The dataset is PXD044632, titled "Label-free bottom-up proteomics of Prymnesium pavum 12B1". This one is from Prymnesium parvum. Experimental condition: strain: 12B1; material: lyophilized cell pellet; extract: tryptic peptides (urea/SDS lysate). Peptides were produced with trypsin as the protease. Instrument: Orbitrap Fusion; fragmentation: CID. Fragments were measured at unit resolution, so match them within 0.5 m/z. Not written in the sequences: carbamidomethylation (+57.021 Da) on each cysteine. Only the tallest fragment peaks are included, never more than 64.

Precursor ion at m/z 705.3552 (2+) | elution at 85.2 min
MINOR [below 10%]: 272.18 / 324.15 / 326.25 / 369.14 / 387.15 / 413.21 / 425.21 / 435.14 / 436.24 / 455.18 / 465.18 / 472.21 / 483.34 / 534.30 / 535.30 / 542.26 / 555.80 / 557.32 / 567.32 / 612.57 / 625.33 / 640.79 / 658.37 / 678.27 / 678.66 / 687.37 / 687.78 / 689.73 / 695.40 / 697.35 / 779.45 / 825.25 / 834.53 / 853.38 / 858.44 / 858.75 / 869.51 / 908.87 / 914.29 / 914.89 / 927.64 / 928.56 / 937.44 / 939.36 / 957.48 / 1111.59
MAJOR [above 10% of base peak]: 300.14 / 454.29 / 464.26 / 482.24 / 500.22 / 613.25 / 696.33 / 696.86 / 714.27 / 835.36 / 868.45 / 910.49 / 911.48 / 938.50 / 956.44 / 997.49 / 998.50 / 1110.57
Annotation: y3 +SYR (425.21); y5 +GM (613.25); y6 +T (714.27); y8 +PV (910.49); y9 +S (997.49); y10 +L (1110.57); y10++ (555.80); y12++ +GI (640.79); b3 +EGI (300.14); b4 +L (413.21); b5 +S (500.22); b5-H2O (482.24); b7-H2O (678.27); b8-H2O (779.45); a3 (272.18); a5 (472.21); b5-H2O isotope (483.34); y8 isotope (911.48); y9 isotope (998.50); y10 isotope (1111.59)
Call: EGILSPVTGMSYR
Est. probability: 0.98
Modifications: none; Theoretical neutral mass: 1408.7021 Da; Error: -4.4 ppm; Explained intensity: 54%; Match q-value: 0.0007